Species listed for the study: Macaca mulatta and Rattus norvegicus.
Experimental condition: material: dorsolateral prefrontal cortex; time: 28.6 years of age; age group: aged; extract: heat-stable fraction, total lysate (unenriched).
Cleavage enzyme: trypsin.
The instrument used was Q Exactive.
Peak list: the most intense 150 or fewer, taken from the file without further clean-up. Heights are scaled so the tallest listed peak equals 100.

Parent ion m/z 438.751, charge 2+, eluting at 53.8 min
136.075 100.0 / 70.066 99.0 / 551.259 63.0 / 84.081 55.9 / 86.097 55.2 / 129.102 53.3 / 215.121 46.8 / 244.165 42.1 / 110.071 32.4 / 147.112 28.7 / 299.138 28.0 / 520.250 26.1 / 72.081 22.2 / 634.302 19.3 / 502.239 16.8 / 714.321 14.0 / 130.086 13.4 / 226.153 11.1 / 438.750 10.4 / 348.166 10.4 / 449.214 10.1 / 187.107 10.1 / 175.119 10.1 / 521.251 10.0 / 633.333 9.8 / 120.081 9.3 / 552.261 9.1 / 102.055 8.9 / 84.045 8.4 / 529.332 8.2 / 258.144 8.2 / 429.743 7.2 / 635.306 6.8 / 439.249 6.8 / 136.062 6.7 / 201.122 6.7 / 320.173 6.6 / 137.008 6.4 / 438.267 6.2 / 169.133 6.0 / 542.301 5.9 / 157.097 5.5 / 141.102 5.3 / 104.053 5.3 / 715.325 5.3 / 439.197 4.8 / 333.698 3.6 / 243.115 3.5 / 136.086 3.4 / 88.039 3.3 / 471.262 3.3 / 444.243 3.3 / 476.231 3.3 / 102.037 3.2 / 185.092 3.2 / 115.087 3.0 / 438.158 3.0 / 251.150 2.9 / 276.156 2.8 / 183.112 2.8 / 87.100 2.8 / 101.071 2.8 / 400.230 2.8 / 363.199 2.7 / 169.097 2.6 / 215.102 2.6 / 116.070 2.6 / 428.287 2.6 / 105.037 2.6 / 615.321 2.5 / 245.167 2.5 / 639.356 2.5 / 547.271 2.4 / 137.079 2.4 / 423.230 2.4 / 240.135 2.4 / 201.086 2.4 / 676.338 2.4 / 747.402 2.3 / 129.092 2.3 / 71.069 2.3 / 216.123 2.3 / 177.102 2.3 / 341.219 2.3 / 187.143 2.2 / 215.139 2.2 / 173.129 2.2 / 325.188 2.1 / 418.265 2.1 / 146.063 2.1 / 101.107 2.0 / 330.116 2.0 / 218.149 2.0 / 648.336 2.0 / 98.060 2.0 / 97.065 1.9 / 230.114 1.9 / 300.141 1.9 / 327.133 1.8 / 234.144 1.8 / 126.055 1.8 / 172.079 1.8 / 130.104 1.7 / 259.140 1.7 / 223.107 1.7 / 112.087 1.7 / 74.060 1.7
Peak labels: y1 147.112, y2 244.165, y4 428.287, y5 529.332, y6^2+ 333.698, b3 348.166, b4 449.214, b5 520.250, b6 633.333, y1-18 129.102, y1-17 130.086, y2-18 226.153, y6-17^2+ 325.188, b5-18 502.239, b6-18 615.321, a1 84.045, a2 183.112, a3 320.173, parent-18^2+ 429.743, parent^2+ 438.750, immonium P 70.066, immonium V 72.081, immonium T 74.060, immonium K-17 84.081, immonium L/I 86.097, immonium Q 101.071, immonium K 101.107, immonium H 110.071, immonium P isotope 71.069, immonium L/I isotope 87.100, y1-18 isotope 130.104, y2 isotope 245.167, parent^2+ isotope 439.249, b5 isotope 521.251
Candidate: [Gln->pyro-Glu]-QVHTALPK
Probability correct: 99%
Calculated monoisotopic mass: 875.4865 Da
Matched intensity: 53%
Measured neutral mass: 875.487 Da
Order not shown by the fragments: Q1-V2